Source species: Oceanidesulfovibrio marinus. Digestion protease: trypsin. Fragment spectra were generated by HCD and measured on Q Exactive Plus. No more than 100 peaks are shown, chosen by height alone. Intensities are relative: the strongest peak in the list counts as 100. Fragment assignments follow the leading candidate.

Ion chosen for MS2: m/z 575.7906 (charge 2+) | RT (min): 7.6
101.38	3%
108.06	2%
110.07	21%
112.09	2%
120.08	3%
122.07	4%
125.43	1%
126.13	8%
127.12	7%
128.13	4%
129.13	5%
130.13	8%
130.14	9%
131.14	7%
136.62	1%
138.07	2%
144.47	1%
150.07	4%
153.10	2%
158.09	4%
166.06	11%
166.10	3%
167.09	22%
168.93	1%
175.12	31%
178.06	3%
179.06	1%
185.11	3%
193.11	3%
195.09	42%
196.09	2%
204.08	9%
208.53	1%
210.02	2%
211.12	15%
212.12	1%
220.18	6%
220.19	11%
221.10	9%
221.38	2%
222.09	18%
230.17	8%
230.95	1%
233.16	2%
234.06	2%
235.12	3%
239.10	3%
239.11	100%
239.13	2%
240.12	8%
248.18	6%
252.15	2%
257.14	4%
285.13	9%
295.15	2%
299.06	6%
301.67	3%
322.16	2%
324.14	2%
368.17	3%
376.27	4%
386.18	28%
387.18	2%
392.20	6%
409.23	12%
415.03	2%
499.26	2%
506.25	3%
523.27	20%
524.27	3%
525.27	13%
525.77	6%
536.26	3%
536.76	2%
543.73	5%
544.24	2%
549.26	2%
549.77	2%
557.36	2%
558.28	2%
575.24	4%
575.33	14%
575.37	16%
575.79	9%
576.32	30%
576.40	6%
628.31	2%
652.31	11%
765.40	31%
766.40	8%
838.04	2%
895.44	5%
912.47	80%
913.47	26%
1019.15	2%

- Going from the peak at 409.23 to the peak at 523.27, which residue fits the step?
  The spacing comes out at 114.04. That corresponds to asparagine (N), residue mass 114.04.

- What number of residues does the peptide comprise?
  Its length is 9 residues.

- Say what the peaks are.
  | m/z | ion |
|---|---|
| 175.12 | y1 |
| 409.23 | y3 |
| 523.27 | y4 |
| 652.31 | y5 |
| 765.40 | y6 |
| 912.47 | y7 |
| 525.27 | y8^2+ |
| 239.11 | b2 |
| 386.18 | b3 |
| 499.26 | b4 |
| 628.31 | b5 |
| 158.09 | y1-NH3 |
| 295.15 | y2-NH3 |
| 392.20 | y3-NH3 |
| 506.25 | y4-NH3 |
| 895.44 | y7-NH3 |
| 221.10 | b2-H2O |
| 368.17 | b3-H2O |
| 211.12 | a2 |
| 575.79 | precursor^2+ |
| 235.12 | PH internal |
| 257.14 | HF-CO internal |
| 285.13 | HF internal |
| 110.07 | H immonium |
| 112.09 | R-NH3 immonium |
| 120.08 | F immonium |
| 126.13 | reporter ion |
| 127.12 | reporter ion |
| 128.13 | reporter ion |
| 129.13 | reporter ion |
| 130.13 | reporter ion |
| 130.14 | reporter ion |
| 131.14 | reporter ion |
| 212.12 | a2 isotope |
| 240.12 | b2 isotope |
| 387.18 | b3 isotope |
| 524.27 | y4 isotope |
| 525.77 | y8^2+ isotope |
| 766.40 | y6 isotope |
| 913.47 | y7 isotope |

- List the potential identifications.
    THFLENPHR (99%)

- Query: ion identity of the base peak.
  The peak at m/z 239.11 is b2: the first 2 residues (TH), charge 1+.

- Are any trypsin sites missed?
  Zero.

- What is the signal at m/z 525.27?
  The peak at m/z 525.27 is the ion y8^2+, which here means the last 8 residues (HFLENPHR), charge 2+.

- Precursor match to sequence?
  Calculated m/z 575.7912 implies an error of -1.1 ppm.